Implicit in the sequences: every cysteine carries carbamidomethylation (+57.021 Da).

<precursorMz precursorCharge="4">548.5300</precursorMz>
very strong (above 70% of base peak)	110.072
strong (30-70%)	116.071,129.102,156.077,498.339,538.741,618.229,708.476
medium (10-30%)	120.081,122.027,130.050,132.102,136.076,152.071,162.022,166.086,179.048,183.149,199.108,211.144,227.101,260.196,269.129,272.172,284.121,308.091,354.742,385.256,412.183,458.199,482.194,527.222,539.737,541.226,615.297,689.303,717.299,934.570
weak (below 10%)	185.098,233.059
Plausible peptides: {"DRGECVPGEQEPEPILIPR": "90%"}
Modified residues: only the fixed ones; Molecular formula: C93H151N27O32S; Calculated mass: 2190.0739 Da; Explained intensity: 36%; Cleavages seen: 8 of 18; Neutral mass: 2190.091 Da; Order taken from the database: D1-E4, P7-E11, P12-E13, P14-I15, P18-R19
Identified fragments:
| m/z | ion |
|---|---|
| 156.077 | b3-H2O++ |
| 272.172 | y2 |
| 354.742 | y6++ |
| 385.256 | y3 |
| 412.183 | PGEQ internal |
| 458.199 | b4 |
| 498.339 | y4 |
| 541.226 | PGEQE internal |
| 618.229 | b5 |
| 689.303 | a6 |
| 708.476 | y6 |
| 717.299 | b6 |
| 934.570 | y8 |

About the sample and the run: Sample: Homo sapiens. MS/MS fragmentation: HCD.